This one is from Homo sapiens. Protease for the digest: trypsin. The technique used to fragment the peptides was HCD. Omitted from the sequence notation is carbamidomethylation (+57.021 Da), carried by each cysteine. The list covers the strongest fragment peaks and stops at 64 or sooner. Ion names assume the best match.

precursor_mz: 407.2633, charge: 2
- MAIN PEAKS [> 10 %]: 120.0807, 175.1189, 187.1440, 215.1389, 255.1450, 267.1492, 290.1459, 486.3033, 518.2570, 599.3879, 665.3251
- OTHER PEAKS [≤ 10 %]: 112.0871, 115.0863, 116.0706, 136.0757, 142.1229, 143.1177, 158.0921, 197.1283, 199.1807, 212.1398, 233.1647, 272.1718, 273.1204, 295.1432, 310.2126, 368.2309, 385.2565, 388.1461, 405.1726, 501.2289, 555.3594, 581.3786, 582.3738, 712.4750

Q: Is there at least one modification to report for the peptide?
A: No.

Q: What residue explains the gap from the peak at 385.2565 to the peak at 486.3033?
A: That is a gap of 101.0468, so it matches threonine (T) (residue mass 101.0477).

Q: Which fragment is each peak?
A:
175.1189  y1 +R
385.2565  y3 +PL
486.3033  y4 +T
599.3879  y5 +L
215.1389  b2 +IT
158.0921  y1-NH3
368.2309  y3-NH3
581.3786  y5-H2O
197.1283  b2-H2O
310.2126  b3-H2O
187.1440  a2
112.0871  immonium R-NH3

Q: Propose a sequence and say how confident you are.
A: ITLTPLR (highly likely); ITLTLPR (less likely)

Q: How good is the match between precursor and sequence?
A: The mass error is +0.1 ppm, as the calculated m/z is 407.2633.